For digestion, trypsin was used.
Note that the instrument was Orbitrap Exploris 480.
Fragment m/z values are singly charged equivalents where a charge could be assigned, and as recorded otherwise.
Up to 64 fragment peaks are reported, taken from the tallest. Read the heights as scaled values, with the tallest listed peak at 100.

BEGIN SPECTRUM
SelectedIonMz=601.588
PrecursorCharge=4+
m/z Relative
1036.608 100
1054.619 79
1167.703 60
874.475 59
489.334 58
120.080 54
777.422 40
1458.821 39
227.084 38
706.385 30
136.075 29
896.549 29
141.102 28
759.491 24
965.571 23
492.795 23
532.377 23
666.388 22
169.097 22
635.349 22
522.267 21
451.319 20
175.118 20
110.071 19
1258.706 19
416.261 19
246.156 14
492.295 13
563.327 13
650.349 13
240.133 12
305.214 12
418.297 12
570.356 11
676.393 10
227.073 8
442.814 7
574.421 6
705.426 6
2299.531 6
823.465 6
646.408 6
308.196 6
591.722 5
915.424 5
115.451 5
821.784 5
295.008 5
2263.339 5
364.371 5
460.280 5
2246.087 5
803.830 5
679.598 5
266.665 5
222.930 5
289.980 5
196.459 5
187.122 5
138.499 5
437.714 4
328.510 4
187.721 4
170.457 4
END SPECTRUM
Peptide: (+304.21)-EVLLHSAIYAGAPAAIEAFR, high
Modified residues: a TMTpro tag on the N-terminus; Elemental formula: C105[13C]7H176N26[15N]2O30; Monoisotopic mass: 2402.3283 Da; Precursor neutral mass: 2402.323 Da; Residues whose order the peaks leave open: E1-L3, Y9-G11, E17-F19
Identified fragments: 1036.61: b7-H2O; 1054.62: b7; 1167.70: b8; 874.48: y8; 120.08: imm(F); 777.42: y7; 1458.82: b11; 706.39: y6; 136.08: imm(Y); 896.55: b5; 141.10: AP-CO internal; 759.49: b4; 965.57: b6-H2O; 169.10: AP internal; 635.35: y5; 522.27: y4; 175.12: y1; 110.07: imm(H); 492.30: b6 2+; 240.13: APA internal; 305.21: whole tag; 646.41: b3